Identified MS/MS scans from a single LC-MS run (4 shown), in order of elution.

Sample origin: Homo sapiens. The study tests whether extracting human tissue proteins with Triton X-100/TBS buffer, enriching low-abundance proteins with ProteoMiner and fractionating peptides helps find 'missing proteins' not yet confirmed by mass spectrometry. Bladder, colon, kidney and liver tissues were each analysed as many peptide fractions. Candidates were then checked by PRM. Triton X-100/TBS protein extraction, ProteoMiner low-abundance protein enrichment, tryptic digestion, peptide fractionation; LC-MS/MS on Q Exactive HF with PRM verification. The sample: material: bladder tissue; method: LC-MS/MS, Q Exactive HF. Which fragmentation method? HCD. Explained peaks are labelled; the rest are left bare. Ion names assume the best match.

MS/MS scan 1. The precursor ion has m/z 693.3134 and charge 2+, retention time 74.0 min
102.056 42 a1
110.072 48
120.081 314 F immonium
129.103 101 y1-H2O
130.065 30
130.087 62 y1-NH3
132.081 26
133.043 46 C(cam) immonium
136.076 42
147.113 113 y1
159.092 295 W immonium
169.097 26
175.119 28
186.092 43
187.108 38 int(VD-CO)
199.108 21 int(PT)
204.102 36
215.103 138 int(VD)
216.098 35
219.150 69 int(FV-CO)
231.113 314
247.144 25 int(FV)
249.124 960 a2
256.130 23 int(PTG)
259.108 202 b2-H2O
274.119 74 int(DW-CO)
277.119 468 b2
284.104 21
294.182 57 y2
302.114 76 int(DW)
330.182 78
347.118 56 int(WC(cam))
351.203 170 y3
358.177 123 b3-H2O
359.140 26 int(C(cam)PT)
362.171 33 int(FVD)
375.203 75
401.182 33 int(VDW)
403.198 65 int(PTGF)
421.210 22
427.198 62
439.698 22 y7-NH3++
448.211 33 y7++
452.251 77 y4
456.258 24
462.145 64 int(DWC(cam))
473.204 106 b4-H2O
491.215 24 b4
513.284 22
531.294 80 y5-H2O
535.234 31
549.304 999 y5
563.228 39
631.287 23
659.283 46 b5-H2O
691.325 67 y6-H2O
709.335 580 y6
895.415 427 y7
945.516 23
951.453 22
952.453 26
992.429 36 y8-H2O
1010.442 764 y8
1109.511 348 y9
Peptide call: Q(deam)FVDWC(cam)PTGFK
Confidence in the match: firm

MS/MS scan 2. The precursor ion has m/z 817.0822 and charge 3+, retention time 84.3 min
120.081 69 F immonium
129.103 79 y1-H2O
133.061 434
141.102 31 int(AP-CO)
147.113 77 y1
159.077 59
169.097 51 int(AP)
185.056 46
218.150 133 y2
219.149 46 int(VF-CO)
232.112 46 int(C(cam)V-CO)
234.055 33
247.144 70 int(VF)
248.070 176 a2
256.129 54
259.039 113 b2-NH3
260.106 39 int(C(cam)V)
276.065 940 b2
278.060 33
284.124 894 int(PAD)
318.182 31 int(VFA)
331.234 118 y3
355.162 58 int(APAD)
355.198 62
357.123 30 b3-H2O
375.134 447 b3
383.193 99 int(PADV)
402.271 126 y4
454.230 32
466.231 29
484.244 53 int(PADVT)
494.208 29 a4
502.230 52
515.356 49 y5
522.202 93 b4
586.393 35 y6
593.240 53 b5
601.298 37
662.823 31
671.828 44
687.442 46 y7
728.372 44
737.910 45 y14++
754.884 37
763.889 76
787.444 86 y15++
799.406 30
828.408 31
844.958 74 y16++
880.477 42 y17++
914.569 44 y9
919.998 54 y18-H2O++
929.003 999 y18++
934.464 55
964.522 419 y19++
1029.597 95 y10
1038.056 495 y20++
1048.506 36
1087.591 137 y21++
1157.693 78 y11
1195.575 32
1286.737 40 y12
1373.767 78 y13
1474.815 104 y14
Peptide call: N(deam)C(cam)VFAPADVTSEKDVQTALALAK
Confidence in the match: firm

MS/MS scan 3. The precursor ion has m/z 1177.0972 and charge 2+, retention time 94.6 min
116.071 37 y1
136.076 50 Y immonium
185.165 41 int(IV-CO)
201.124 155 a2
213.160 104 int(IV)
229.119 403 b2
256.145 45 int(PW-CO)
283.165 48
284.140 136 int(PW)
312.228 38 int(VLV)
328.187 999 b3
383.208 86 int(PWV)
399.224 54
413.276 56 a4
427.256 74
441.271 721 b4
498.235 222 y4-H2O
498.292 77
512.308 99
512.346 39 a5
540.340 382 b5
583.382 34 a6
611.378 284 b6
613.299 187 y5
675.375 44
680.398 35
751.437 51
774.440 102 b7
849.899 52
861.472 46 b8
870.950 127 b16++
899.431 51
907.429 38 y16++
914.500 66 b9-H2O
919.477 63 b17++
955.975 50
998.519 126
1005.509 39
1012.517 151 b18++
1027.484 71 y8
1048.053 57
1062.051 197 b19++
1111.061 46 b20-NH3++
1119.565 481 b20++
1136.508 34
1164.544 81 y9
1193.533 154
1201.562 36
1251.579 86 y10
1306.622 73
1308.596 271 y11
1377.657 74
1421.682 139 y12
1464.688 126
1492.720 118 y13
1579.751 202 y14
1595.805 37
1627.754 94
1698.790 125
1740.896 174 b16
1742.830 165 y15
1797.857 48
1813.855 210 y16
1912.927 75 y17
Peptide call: DIVLVAYSALGSHREEPWVDP
Confidence in the match: firm

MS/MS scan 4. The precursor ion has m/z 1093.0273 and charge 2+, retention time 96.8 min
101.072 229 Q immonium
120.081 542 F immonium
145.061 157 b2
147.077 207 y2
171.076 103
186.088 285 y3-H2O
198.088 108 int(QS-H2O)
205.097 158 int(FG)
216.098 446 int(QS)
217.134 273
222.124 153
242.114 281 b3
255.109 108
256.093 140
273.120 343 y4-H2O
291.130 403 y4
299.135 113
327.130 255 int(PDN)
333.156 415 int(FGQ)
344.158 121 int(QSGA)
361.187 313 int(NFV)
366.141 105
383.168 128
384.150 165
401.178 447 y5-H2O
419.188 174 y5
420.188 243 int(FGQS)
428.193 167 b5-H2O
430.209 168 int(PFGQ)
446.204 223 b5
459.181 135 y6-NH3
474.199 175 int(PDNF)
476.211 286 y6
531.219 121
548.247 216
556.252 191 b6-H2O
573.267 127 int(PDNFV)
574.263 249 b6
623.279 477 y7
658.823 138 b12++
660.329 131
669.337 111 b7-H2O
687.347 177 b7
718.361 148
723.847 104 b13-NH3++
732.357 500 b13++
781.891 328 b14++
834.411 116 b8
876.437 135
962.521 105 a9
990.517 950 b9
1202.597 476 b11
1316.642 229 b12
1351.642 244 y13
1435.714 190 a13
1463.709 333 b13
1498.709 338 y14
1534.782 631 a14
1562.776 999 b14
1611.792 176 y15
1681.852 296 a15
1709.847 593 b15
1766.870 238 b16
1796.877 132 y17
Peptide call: SGPFGQIFRPDNFVFGQSGAG
Confidence in the match: firm